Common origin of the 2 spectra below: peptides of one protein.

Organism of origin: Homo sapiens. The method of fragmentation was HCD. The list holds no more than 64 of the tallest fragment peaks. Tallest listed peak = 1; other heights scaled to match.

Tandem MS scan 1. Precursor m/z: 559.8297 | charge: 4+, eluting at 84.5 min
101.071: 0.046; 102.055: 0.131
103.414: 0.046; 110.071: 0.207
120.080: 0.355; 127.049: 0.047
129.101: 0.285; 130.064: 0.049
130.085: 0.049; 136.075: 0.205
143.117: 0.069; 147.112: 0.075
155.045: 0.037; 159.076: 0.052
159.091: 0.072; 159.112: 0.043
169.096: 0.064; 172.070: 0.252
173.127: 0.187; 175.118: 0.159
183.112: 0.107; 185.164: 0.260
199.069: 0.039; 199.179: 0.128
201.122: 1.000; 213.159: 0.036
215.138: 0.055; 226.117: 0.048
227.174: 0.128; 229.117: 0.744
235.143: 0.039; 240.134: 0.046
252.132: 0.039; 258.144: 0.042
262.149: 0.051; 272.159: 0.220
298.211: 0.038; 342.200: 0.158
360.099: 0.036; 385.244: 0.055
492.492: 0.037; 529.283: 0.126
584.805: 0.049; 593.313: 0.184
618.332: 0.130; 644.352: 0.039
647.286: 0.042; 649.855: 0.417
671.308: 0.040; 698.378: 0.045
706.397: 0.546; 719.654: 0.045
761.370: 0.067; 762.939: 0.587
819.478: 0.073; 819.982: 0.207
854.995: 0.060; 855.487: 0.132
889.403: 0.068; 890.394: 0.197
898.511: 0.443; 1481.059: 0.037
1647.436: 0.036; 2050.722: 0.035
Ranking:
* DLIVSALLLIQYHLAQGGRR - 0.99
Marked peaks: 175.118 -> y1 +R, 130.085 -> y3+++ +GR, 644.352 -> y6 +AQG, 529.283 -> y9++ +YHL, 593.313 -> y10++ +Q, 649.855 -> y11++ +I, 706.397 -> y12++ +L, 762.939 -> y13++ +L, 819.478 -> y14++ +L, 854.995 -> y15++ +A, 898.511 -> y16++ +S, 229.117 -> b2 +DL, 342.200 -> b3 +I, 584.805 -> y10-NH3++, 201.122 -> a2, 159.076 -> SA internal, 185.164 -> IV-CO internal, 199.179 -> LI-CO internal, 213.159 -> IV internal, 227.174 -> LI internal, 240.134 -> VSA-H2O internal, 258.144 -> VSA internal, 272.159 -> SAL internal, 298.211 -> ALL internal, 385.244 -> SALL internal, 101.071 -> immonium Q, 110.071 -> immonium H, 136.075 -> immonium Y

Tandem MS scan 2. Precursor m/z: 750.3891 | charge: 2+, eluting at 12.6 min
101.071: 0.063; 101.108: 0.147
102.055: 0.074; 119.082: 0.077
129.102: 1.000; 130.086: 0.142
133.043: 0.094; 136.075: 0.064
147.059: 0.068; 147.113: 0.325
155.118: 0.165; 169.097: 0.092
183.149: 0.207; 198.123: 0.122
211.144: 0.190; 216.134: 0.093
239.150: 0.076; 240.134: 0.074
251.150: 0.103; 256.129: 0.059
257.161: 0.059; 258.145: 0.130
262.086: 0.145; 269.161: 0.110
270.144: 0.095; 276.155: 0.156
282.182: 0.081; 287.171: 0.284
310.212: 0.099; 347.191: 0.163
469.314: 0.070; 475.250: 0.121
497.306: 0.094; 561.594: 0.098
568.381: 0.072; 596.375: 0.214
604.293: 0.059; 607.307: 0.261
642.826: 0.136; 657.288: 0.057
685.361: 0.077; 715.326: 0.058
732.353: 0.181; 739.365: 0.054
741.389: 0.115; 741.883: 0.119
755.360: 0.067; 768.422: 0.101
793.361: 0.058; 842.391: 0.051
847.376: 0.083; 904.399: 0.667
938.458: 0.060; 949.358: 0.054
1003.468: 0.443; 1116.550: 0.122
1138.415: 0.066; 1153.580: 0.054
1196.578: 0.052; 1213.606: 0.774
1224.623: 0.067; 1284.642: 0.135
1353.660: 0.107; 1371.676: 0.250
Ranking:
* KSAPIVGDQEQAEK - 0.99
Marked peaks: 147.113 -> y1 +K, 276.155 -> y2 +E, 347.191 -> y3 +A, 475.250 -> y4 +Q, 604.293 -> y5 +E, 732.353 -> y6 +Q, 847.376 -> y7 +D, 904.399 -> y8 +G, 1003.468 -> y9 +V, 1116.550 -> y10 +I, 1213.606 -> y11 +P, 607.307 -> y11++, 1284.642 -> y12 +A, 642.826 -> y12++, 1371.676 -> y13 +S, 216.134 -> b2 +KS, 287.171 -> b3 +A, 497.306 -> b5 +PI, 596.375 -> b6 +V, 768.422 -> b8 +GD, 1153.580 -> b11 +QEQ, 1224.623 -> b12 +A, 1353.660 -> b13 +E, 129.102 -> y1-H2O, 130.086 -> y1-NH3, 258.145 -> y2-H2O, 715.326 -> y6-NH3, 1196.578 -> y11-NH3, 198.123 -> b2-H2O, 269.161 -> b3-H2O, 270.144 -> b3-NH3, 101.108 -> a1, 469.314 -> a5, 568.381 -> a6, 741.389 -> parent-H2O++, 169.097 -> AP internal, 183.149 -> PI-CO internal, 211.144 -> PI internal, 256.129 -> SAP internal, 282.182 -> API internal, 310.212 -> PIV internal, 101.071 -> immonium Q, 102.055 -> immonium E

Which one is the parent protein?
A-kinase anchor protein 3 (AKAP3, O75969).

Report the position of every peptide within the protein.
DLIVSALLLIQYHLAQGGRR (526-545), KSAPIVGDQEQAEK (574-587).

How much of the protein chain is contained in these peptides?
Of the 853 residues in the protein, the peptides cover 34, or 4%.